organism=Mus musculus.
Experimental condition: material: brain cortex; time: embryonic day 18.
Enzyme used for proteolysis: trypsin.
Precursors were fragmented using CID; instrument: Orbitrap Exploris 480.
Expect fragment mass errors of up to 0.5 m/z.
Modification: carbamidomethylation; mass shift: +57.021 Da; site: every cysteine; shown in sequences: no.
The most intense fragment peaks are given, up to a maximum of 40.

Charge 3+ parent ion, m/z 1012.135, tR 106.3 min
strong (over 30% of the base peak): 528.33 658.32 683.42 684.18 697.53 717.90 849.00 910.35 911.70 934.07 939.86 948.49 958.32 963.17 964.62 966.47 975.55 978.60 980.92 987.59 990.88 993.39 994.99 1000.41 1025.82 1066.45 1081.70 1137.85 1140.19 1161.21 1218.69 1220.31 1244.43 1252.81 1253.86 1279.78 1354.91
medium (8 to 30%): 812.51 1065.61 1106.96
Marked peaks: 1066.45 [y9]; 948.49 [y17++]; 1253.86 [y22++]; 528.33 [b5]; 975.55 [b9 or b18-H2O++]
Peptide: TPQNSADCTYNLSSTLTLTSTQYN[+0.9840]SHK with an M+1 precursor (prob. 0.15) or TPQNSADCTYNLSSTLTLTSTQ[+0.9840]YN[+0.9840]SHK (prob. 0.15) or TPQNSADCTYN[+0.9840]LSSTLTLTSTQYNSHK with an M+1 precursor (prob. 0.10) or anything else (prob. 0.60)
Measured neutral mass: 3033.383 Da (M+1 peak)